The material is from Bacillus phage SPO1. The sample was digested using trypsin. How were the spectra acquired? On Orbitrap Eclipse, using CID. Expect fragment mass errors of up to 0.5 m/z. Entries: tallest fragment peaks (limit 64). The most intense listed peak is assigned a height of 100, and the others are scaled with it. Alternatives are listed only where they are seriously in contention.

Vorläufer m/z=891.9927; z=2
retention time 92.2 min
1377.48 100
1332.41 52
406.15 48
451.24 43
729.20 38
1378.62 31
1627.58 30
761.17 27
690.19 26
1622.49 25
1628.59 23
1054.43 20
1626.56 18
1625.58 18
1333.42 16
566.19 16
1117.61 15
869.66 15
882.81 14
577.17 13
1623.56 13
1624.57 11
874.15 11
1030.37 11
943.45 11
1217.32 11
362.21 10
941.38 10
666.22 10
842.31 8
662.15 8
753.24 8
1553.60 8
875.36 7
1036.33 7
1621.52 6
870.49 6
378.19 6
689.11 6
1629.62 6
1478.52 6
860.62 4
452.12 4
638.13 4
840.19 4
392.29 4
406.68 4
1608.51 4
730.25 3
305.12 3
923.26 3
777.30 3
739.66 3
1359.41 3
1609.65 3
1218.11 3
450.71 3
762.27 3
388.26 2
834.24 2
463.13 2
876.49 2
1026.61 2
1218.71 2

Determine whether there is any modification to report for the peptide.
Yes - a TMTpro tag on the N-terminus and a TMTpro tag on K10.

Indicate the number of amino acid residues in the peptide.
A total of 10 residues.

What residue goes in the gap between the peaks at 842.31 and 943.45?
That is a gap of 101.14, so it matches threonine (T) (residue mass 101.05).

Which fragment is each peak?
* 451.24 = y1 +K[TMTpro]
* 566.19 = y2 +D
* 729.20 = y3 +Y
* 842.31 = y4 +I
* 943.45 = y5 +T
* 1030.37 = y6 +S
* 1117.61 = y7 +S
* 1377.48 = y9 +PY
* 406.15 = b1 +[TMTpro]-T
* 666.22 = b3 +PY
* 753.24 = b4 +S
* 840.19 = b5 +S
* 941.38 = b6 +T
* 1054.43 = b7 +I
* 1217.32 = b8 +Y
* 1332.41 = b9 +D
* 923.26 = b6-H2O
* 1036.33 = b7-H2O
* 378.19 = a1
* 638.13 = a3
* 882.81 = parent-H2O++
* 452.12 = y1 isotope
* 730.25 = y3 isotope
* 1333.42 = b9 isotope
* 1378.62 = y9 isotope

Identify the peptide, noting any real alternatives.
1. [TMTpro]-TPYSSTIYDK[TMTpro], very strong, 99%